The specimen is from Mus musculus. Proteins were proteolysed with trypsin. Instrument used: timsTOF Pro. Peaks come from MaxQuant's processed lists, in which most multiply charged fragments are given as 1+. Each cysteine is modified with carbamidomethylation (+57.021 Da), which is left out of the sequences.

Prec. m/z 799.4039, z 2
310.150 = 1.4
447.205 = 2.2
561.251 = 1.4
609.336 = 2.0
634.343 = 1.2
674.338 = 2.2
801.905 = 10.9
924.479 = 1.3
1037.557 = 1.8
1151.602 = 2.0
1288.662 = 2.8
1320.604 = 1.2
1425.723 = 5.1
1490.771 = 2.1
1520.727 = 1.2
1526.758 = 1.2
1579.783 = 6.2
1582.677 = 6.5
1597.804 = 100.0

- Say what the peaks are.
  609.34,y5
924.48,y8 +SLD
1037.56,y9 +L
1151.60,y10 +N
1288.66,y11 +H
1425.72,y12 +H
1526.76,y13 +T
310.15,b3 +ATH
447.21,b4 +H
561.25,b5 +N
674.34,b6 +L
1597.80,parent

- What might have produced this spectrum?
  ATHHNLSLDIFSSR
Certainty: 99%

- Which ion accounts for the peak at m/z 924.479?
  It is y8 at m/z 924.479: the last 8 residues (SLDIFSSR), charge 1+.

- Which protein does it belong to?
  DNA dC->dU-editing enzyme APOBEC-3 (Apobec3, Q99J72), residues 128 to 141 (other genes whose proteins hold it: 1).